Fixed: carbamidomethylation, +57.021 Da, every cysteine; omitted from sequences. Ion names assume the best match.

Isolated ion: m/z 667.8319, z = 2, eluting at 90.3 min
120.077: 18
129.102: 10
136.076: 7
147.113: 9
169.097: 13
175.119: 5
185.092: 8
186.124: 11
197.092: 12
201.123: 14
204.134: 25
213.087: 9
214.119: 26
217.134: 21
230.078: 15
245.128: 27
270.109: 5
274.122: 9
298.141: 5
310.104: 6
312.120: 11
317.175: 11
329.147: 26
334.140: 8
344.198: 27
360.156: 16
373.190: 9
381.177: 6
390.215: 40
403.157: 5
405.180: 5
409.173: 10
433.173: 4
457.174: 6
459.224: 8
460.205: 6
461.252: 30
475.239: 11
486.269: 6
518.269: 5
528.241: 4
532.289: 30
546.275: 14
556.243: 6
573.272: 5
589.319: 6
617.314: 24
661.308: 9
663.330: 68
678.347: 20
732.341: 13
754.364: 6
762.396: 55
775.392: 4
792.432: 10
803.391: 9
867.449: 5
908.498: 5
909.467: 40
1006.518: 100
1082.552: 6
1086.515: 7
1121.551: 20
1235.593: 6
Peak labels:
1006.518 → y9
663.330 → y6
762.396 → y7
909.467 → y8
390.215 → y3
532.289 → y5
461.252 → y4
245.128 → int(PF)
344.198 → int(PFV)
329.147 → b3
214.119 → b2
204.134 → y2
617.314 → int(PFVMAA)
217.134 → int(PF-CO)
1121.551 → y10
360.156 → int(DPF)
230.078 → int(ND)
546.275 → int(PFVMA)
197.092 → b2-NH3
312.120 → b3-NH3
475.239 → int(PFVM)
186.124 → a2
129.102 → y1-H2O
409.173 → b4-NH3
274.122 → int(MAA)
373.190 → y3-NH3
147.113 → y1
213.087 → int(DP)
459.224 → int(DPFV)
185.092 → int(DP-CO)
556.243 → b5-NH3
460.205 → int(MAAW)
1235.593 → y11
573.272 → b5
Ranked matches: {"VNDPFVMAAWGK": "almost certain"}
Modified residues: none
Precursor error: +0.3 ppm
Matched intensity: 76%
Bonds covered: 11 of 11
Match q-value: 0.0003
Residues whose order the peaks leave open: none

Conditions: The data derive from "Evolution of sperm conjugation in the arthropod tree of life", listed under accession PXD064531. The digesting enzyme was trypsin. Mass spectrometer used: Orbitrap Fusion Lumos.